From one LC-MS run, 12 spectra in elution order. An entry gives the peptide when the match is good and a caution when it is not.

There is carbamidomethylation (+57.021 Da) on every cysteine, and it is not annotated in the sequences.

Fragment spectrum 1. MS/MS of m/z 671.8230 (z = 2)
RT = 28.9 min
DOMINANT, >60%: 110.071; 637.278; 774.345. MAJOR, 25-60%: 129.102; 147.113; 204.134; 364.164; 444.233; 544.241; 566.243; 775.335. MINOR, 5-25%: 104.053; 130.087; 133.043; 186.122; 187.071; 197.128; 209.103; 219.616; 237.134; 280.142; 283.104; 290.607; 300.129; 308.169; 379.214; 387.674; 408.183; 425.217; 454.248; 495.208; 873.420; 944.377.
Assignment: LGNNAVHAAMCGK - 0.99
Matched intensity: 72%
Observed mass: 1341.631 Da
Order taken from the database: L1-A5
Peak assignments: 104.053: imm M | 110.071: imm H | 129.102: y1-H2O | 130.087: y1-NH3 | 133.043: imm C(cam) | 147.113: y1 | 204.134: y2 | 209.103: internal-HA | 237.134: internal-VH | 280.142: internal-HAA | 300.129: internal-NNA | 364.164: y3 | 387.674: y7 2+ | 495.208: y4 | 566.243: y5 | 637.278: y6 | 774.345: y7 | 873.420: y8

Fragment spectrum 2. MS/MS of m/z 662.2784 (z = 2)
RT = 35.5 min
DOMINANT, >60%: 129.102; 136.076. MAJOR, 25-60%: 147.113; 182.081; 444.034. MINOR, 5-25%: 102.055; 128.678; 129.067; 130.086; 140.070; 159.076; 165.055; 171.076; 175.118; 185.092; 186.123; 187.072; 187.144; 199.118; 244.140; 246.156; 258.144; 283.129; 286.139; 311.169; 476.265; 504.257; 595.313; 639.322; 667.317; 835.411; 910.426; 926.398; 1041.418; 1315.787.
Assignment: RSPYYSGDDTY - 0.99
Matched intensity: 35%
Observed mass: 1322.542 Da
Order taken from the database: R1-S2, P3-Y4, S6-D8
Peak assignments: 136.076: imm Y | 182.081: y1 | 244.140: b2 | 283.129: y2 | 504.257: b4 | 639.322: a5 | 667.317: b5 | 926.398: b8 | 1041.418: b9

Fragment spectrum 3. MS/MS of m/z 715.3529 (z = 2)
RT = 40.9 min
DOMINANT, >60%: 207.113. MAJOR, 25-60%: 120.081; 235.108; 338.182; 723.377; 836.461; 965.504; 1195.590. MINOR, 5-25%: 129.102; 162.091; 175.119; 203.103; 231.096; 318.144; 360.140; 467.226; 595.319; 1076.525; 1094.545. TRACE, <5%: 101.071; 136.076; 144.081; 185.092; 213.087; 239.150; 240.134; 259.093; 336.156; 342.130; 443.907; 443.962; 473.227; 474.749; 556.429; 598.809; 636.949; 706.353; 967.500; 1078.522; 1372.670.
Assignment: SFTEELQKEYR - 0.99
Matched intensity: 86%
Observed mass: 1428.691 Da
Order taken from the database: S1-F2
Peak assignments: 101.071: imm Q | 120.081: imm F | 136.076: imm Y | 175.119: y1 | 203.103: internal-TE-CO | 207.113: a2 | 213.087: internal-TE-H2O | 231.096: internal-TE | 235.108: b2 | 259.093: internal-EE | 318.144: b3-H2O | 336.156: b3 | 338.182: y2 | 342.130: internal-TEE-H2O | 360.140: internal-TEE | 467.226: y3 | 473.227: internal-TEEL | 595.319: y4 | 706.353: p-H2O 2+ | 723.377: y5 | 836.461: y6 | 965.504: y7 | 1094.545: y8 | 1195.590: y9

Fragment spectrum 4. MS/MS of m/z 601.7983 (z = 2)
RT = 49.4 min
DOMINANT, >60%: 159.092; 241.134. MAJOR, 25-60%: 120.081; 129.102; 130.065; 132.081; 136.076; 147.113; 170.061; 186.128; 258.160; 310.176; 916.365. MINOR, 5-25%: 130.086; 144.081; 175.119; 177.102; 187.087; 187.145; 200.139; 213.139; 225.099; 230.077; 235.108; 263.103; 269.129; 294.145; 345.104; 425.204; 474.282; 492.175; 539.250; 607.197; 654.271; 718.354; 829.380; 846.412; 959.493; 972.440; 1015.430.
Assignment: GFGGCTYSILK - 0.60
Observed mass: 1201.582 Da
Peak assignments: 120.081: imm F | 129.102: y1-H2O | 130.086: y1-NH3 | 136.076: imm Y | 147.113: y1 | 177.102: a2 | 187.087: b2-H2O
Likely also present: WVDFDNDYK [z=2] - 310.176: y2 | 425.204: y3 | 539.250: y4 | 654.271: y5 | 916.365: y7 | 1015.430: y8

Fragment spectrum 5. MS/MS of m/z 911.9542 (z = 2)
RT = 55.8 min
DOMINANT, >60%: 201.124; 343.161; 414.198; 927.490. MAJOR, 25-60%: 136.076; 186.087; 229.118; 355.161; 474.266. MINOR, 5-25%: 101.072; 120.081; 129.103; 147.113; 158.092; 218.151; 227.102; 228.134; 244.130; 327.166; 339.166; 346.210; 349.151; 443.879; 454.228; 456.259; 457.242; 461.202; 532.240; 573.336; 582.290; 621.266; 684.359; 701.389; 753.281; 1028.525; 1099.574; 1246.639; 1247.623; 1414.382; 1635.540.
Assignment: DINAYFATPEQVQQAK - 0.99
Matched intensity: 86%
Observed mass: 1821.894 Da
Order taken from the database: D1-I2, A7-T8, P9-E10
Peak assignments: 101.072: imm Q | 120.081: imm F | 129.103: y1-H2O | 136.076: imm Y | 147.113: y1 | 158.092: internal-NA-CO | 186.087: internal-NA | 201.124: a2 | 218.151: y2 | 227.102: internal-PE | 228.134: internal-IN | 229.118: b2 | 343.161: b3 | 346.210: y3 | 349.151: internal-NAY | 355.161: internal-PEQ | 414.198: b4 | 454.228: internal-PEQV | 456.259: y4-H2O | 457.242: y4-NH3 | 474.266: y4 | 573.336: y5 | 582.290: internal-PEQVQ | 701.389: y6 | 927.490: y8 | 1099.574: y10 | 1246.639: y11

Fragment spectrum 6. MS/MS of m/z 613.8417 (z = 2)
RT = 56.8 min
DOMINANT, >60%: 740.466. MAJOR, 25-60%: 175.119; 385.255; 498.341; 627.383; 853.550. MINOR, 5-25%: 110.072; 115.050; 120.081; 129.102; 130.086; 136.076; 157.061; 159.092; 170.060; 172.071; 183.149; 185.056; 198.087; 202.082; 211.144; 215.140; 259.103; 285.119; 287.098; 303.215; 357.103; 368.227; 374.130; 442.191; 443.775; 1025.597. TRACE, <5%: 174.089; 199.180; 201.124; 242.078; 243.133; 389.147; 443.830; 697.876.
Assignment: SNGDIIELPIR - 0.99
Matched intensity: 73%
Observed mass: 1225.669 Da
Order taken from the database: S1-N2, P9-I10
Peak assignments: 172.071: internal-NG | 174.089: a2 | 175.119: y1 | 183.149: internal-LP-CO | 185.056: b2-NH3 | 202.082: b2 | 211.144: internal-LP | 215.140: internal-IE-CO | 242.078: b3-NH3 | 243.133: internal-IE | 259.103: b3 | 287.098: internal-NGD | 357.103: b4-NH3 | 368.227: y3-NH3 | 374.130: b4 | 385.255: y3 | 498.341: y4 | 627.383: y5 | 740.466: y6 | 853.550: y7 | 1025.597: y9

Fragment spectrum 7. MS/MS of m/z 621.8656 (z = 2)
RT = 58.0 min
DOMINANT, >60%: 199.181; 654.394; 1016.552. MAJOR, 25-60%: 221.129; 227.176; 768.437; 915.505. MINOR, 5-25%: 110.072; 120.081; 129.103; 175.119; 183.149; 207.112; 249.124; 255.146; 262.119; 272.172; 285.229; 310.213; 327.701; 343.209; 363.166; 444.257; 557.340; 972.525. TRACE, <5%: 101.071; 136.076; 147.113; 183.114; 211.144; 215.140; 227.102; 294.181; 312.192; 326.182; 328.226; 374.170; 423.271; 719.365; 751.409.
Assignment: LITFNPLTAPR - 0.99
Matched intensity: 89%
Observed mass: 1241.717 Da
Order taken from the database: none
Peak assignments: 120.081: imm F | 175.119: y1 | 183.149: internal-PL-CO | 199.181: a2 | 211.144: internal-PL | 215.140: internal-IT | 221.129: internal-TF-CO | 227.176: b2 | 249.124: internal-TF | 255.146: y2-NH3 | 262.119: internal-FN | 272.172: y2 | 294.181: internal-PLT-H2O | 310.213: b3-H2O | 312.192: internal-PLT | 326.182: y3-NH3 | 327.701: y6 2+ | 328.226: b3 | 343.209: y3 | 363.166: internal-TFN | 444.257: y4 | 557.340: y5 | 654.394: y6 | 751.409: y7-NH3 | 768.437: y7 | 915.505: y8 | 1016.552: y9

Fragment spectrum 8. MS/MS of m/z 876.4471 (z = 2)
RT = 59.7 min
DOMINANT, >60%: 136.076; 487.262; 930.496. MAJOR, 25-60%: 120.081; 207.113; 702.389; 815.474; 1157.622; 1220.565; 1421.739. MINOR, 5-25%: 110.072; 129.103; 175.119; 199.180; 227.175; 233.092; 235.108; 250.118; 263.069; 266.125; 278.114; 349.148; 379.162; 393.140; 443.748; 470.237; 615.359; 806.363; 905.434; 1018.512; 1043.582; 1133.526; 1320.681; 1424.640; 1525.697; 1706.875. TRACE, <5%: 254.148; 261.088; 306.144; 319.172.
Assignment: IITGFSDIVTNAESER - 0.99
Matched intensity: 23%
Observed mass: 1750.880 Da
Order taken from the database: G4-F5, T10-E15
Peak assignments: 120.081: imm F | 175.119: y1 | 199.180: a2 | 227.175: b2 | 306.144: internal-TGF | 806.363: y7 | 905.434: y8 | 1018.512: y9 | 1133.526: y10 | 1220.565: y11 | 1424.640: y13 | 1525.697: y14
Likely also present: AYNYDM[Oxidation]FDGITYNIDISKPAGSR [z=3] - 235.108: b2 | 319.172: y3 | 349.148: b3 | 487.262: y5 | 615.359: y6 | 702.389: y7 | 815.474: y8 | 930.496: y9 | 1043.582: y10 | 1157.622: y11 | 1320.681: y12 | 1421.739: y13 | 1706.875: y16

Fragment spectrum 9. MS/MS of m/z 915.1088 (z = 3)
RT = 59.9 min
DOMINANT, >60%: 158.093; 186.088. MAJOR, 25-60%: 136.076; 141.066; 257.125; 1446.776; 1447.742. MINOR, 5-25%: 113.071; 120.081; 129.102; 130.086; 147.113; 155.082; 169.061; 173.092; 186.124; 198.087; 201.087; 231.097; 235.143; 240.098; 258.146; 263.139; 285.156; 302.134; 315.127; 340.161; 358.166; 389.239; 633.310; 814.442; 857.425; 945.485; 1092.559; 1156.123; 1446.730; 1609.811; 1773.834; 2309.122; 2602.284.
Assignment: NAATEAEANVYYPEKFAQIEDLEK - 0.90
Matched intensity: 74%
Observed mass: 2742.305 Da
Order taken from the database: N1-A2, E5-Y11, P13-K15, A17-I19, E20-D21, L22-E23
Peak assignments: 120.081: imm F | 129.102: y1-H2O | 130.086: y1-NH3 | 136.076: imm Y | 147.113: y1 | 155.082: internal-AT-H2O | 158.093: a2 | 169.061: b2-NH3 | 173.092: internal-AT | 186.088: b2 | 201.087: internal-EA | 231.097: internal-TE | 235.143: internal-VY-CO | 240.098: b3-NH3 | 257.125: b3 | 258.146: y2-H2O | 263.139: internal-VY | 285.156: internal-ANV | 302.134: internal-ATE | 315.127: internal-EAN | 340.161: b4-H2O | 358.166: b4 | 389.239: y3 | 633.310: y5 | 857.425: y7-NH3 | 945.485: y8 | 1092.559: y9 | 1446.730: y12 | 1609.811: y13

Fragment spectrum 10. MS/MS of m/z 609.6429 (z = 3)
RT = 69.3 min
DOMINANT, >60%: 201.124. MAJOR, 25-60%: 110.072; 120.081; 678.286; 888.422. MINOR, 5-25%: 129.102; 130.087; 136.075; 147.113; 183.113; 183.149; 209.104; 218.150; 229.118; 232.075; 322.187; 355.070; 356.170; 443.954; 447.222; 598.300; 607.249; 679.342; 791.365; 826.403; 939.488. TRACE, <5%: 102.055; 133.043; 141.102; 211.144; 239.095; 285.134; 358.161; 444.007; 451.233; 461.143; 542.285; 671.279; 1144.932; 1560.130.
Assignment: DLELAHFLPLACNDAK - 0.99
Matched intensity: 86%
Observed mass: 1825.907 Da
Order taken from the database: D1-L2, L4-A5, N13-D14
Peak assignments: 102.055: imm E | 110.072: imm H | 120.081: imm F | 129.102: y1-H2O | 130.087: y1-NH3 | 133.043: imm C(cam) | 147.113: y1 | 183.149: internal-LP-CO | 201.124: a2 | 209.104: internal-AH | 211.144: internal-LP | 218.150: y2 | 229.118: b2 | 232.075: internal-AC | 285.134: internal-HF | 322.187: internal-LAH | 356.170: internal-AHF | 358.161: b3 | 447.222: y4 | 451.233: internal-ELAH | 461.143: internal-ACND | 542.285: b5 | 607.249: y5 | 671.279: internal-PLACND | 678.286: y6 | 679.342: b6 | 791.365: y7 | 826.403: b7 | 888.422: y8 | 939.488: b8

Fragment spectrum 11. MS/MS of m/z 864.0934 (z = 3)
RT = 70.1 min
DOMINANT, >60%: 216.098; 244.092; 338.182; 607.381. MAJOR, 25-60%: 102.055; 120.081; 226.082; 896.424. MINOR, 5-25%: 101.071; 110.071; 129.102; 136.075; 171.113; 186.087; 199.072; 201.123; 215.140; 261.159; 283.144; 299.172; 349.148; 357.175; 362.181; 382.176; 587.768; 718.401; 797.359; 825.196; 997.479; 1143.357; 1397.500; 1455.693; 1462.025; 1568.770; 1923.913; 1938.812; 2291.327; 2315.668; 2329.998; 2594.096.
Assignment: NELGQYFAVLTDNKTVGVMGDYR - 0.90
Matched intensity: 68%
Observed mass: 2589.258 Da
Order taken from the database: N1-E2, G4-V9, T11-K14, G17-D21, Y22-R23
Peak assignments: 101.071: imm Q | 102.055: imm E | 120.081: imm F | 136.075: imm Y | 171.113: internal-LG | 186.087: internal-GQ | 201.123: internal-TV | 215.140: internal-LT | 216.098: a2 | 226.082: b2-H2O | 244.092: b2 | 299.172: internal-LGQ | 338.182: y2 | 349.148: internal-GQY | 357.175: b3 | 382.176: internal-YFA | 797.359: y7 | 896.424: y8 | 997.479: y9 | 1455.693: y13 | 1568.770: y14

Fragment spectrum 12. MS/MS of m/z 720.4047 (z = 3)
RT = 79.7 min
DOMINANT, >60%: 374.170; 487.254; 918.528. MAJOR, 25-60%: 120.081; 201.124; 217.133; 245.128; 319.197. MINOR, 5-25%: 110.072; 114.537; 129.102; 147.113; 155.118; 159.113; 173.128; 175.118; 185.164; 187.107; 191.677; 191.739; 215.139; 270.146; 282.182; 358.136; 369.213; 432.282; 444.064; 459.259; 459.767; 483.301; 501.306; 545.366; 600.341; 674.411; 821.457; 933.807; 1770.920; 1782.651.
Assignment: VSISINGADIGTIPFEIITAK - 0.90
Matched intensity: 78%
Observed mass: 2158.192 Da
Order taken from the database: V1-S2, I3-I13, P14-F15, T19-A20
Peak assignments: 120.081: imm F | 129.102: y1-H2O | 147.113: y1 | 159.113: a2 | 187.107: b2 | 201.124: y2-NH3 | 215.139: internal-TI | 217.133: internal-PF-CO | 245.128: internal-PF | 282.182: b3-H2O | 319.197: y3 | 358.136: internal-NGAD | 369.213: b4-H2O | 374.170: internal-PFE | 432.282: y4 | 459.259: internal-TIPF | 459.767: y8 2+ | 487.254: internal-IPFE | 545.366: y5 | 600.341: internal-PFEII | 674.411: y6 | 918.528: y8

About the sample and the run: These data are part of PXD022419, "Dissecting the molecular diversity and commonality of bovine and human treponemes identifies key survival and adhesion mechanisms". Recorded for this sample: material: cell pellet. The sample was digested using trypsin. Data were collected on Q Exactive.